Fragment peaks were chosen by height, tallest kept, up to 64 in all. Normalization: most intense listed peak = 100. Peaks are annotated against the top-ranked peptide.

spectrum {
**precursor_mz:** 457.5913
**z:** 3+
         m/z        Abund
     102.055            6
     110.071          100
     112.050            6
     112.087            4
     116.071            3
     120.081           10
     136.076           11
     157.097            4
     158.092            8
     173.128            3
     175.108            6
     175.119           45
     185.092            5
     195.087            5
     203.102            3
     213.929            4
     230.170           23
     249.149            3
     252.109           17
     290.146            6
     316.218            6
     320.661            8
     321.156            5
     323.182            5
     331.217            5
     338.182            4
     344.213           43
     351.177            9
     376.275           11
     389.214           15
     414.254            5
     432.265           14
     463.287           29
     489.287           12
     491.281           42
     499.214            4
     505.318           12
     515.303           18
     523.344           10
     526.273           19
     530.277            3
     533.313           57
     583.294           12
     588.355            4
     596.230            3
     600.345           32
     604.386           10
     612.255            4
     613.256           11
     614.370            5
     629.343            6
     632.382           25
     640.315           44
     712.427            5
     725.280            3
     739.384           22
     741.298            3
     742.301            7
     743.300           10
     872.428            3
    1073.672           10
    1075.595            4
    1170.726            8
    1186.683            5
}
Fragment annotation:
| m/z | ion |
|---|---|
| 110.071 | imm(H) |
| 112.087 | imm(R-NH3) |
| 157.097 | int VG |
| 158.092 | y1-NH3 |
| 175.108 | int TT-CO |
| 175.119 | y1 |
| 185.092 | int TT-H2O |
| 195.087 | int GH |
| 203.102 | int TT |
| 230.170 | intact tag |
| 252.109 | int GGH |
| 290.146 | y2 |
| 320.661 | y6^2 |
| 331.217 | b1 |
| 351.177 | int VGGH |
| 389.214 | y3 |
| 414.254 | b2-H2O |
| 432.265 | b2 |
| 505.318 | a3 |
| 515.303 | b3-H2O |
| 526.273 | y4 |
| 533.313 | b3 |
| 583.294 | y5 |
| 604.386 | a4 |
| 614.370 | b4-H2O |
| 632.382 | b4 |
| 640.315 | y6 |
| 739.384 | y7 |
Potential peptides: {"(tmt)-TTTVVGGHVDR": "99%"}
PTMs: a TMT 6/10/11-plex tag on the N-terminus
Calculated monoisotopic mass: 1369.7517 Da
Intensity explained: 60%
Cleavages seen: 10 of 10
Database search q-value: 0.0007
Organism: Homo sapiens
Precursor neutral mass: 1369.752 Da

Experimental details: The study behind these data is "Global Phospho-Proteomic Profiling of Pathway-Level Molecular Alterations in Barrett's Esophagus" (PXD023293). The sample analysed here came from Homo sapiens. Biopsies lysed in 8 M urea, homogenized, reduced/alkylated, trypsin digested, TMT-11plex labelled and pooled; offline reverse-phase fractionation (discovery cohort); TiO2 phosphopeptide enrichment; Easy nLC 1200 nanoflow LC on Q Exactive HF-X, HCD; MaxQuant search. The sample: material: esophageal biopsy; multiplexed: Barrett's esophagus, paired adjacent normal and non-Barrett's control biopsies. Proteolysis: trypsin. MS instrument: Q Exactive HF-X. Fragment m/z values are singly charged equivalents where a charge could be assigned, and as recorded otherwise.